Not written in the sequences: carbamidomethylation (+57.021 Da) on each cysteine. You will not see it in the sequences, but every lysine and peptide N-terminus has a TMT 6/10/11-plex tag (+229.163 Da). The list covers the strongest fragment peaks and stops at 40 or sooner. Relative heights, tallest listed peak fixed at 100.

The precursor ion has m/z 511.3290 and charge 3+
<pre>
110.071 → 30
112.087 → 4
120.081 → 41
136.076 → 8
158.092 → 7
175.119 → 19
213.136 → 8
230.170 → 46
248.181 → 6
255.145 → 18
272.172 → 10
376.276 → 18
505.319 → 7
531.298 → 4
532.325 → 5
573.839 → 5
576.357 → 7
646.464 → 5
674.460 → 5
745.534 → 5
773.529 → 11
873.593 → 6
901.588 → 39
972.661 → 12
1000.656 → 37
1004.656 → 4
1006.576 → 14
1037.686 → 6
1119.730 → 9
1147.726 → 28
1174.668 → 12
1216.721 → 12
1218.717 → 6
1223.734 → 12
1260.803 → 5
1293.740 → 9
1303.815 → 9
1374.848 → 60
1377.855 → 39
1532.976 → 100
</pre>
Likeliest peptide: SKVQVFLPR
Chance of being right: 99%
Modified residues: only the fixed ones
Formula: C66[13C]8H124N16[15N]2O16
Monoisotopic mass: 1530.9652 Da
Precursor error: -0.0 ppm
Bonds covered: 7 of 8
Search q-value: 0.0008
Protein: Serpin B8 (SERPINB8, P50452)
Protein's organism: Homo sapiens
Observed mass: 1530.965 Da
Stretches of unproven order: S1-K2
Assignments: intact tag (230.170), immonium F (120.081), b4 (901.588), b5 (1000.656), b6 (1147.726), y1 (175.119), y2-NH3 (255.145), a5 (972.661), b3 (773.529), y2 (272.172), a6 (1119.730), y1-NH3 (158.092), a4 (873.593), b7 (1260.803), a3 (745.534), a2 (646.464), b2 (674.460), y4 (532.325), immonium R-NH3 (112.087)

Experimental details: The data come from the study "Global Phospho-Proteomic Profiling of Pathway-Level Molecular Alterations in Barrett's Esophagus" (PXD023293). Sample source (organism): Homo sapiens. Experimental condition: material: esophageal biopsy; multiplexed: Barrett's esophagus, paired adjacent normal and non-Barrett's control biopsies. Proteins were proteolysed with trypsin. Note that the instrument was Q Exactive HF-X. Processing: isotope clusters collapsed and converted to charge 1; other peaks left as measured.